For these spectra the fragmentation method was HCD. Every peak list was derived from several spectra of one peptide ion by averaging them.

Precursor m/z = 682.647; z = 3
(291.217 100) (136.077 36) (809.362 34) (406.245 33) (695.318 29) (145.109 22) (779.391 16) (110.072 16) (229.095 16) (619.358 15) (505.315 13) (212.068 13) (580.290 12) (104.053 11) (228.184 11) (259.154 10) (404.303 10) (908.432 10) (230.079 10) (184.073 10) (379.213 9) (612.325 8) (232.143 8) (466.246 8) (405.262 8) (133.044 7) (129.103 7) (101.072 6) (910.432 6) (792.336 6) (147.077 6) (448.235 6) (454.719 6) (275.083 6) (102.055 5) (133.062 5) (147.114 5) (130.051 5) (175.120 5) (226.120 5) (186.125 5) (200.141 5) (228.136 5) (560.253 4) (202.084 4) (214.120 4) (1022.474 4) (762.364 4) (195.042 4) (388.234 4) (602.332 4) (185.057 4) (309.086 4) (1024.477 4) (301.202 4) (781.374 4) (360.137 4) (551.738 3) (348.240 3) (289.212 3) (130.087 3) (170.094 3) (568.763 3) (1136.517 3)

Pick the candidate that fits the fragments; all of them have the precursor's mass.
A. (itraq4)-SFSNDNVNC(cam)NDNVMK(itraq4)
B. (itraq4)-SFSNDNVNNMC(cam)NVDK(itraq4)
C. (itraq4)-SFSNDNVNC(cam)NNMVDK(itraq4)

B, that is, (itraq4)-SFSNDNVNNMC(cam)NVDK(itraq4). Compare the matched b and y ions: 10 for A, 16 for B and 12 for C.

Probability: 0.99
Fragment assignments: y1 at 291.217, y2 at 406.245, y3 at 505.315, y4 at 619.358, y5 at 779.391, y6 at 910.432, y7 at 1024.477, b1 at 232.143, b2 at 379.213, b3 at 466.246, b4 at 580.290, b5 at 695.318, b6 at 809.362, b7 at 908.432, b8 at 1022.474, b9 at 1136.517, y2-18 at 388.234, y4-17 at 602.332, y5-17 at 762.364, b3-18 at 448.235, b6-17 at 792.336, a6 at 781.374, int(SN-18) at 184.073, int(NV-28) at 186.125, int(SN) at 202.084, int(NV) at 214.120, int(NN) at 229.095, int(ND) at 230.079, int(C(cam)N) at 275.083, int(NNM) at 360.137, Imm-M at 104.053, Imm-C(cam) at 133.044, tag ion at 145.109